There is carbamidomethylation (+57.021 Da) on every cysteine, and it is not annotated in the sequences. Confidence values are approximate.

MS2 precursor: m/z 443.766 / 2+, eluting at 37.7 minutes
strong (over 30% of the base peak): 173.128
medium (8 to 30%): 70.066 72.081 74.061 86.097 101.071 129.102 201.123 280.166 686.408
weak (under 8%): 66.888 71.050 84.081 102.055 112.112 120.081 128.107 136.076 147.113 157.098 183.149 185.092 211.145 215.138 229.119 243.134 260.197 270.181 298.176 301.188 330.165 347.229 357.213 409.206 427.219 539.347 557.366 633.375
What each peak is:
147.113	y1
260.197	y2
347.229	y3
557.366	y5
686.408	y6
201.123	b2
330.165	b3
129.102	y1-H2O
270.181	y5-H2O^2
74.061	a1
173.128	a2
157.098	internal PS-CO
183.149	internal LP-CO
185.092	internal PS
211.145	internal LP
215.138	internal EL-CO
229.119	internal VE
243.134	internal EL
280.166	internal LPS-H2O
298.176	internal LPS
427.219	internal ELPS
70.066	imm. P
72.081	imm. V
84.081	imm. K-NH3
86.097	imm. L/I
102.055	imm. E
Match: TVELPSLK
How sure: very strong, 98%
Mods: none
Bonds covered: 5 of 7
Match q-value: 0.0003

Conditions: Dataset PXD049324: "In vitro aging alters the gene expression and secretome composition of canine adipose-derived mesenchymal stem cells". The sample originates from Canis lupus familiaris. Digestion: trypsin. Spectra from Q Exactive Plus.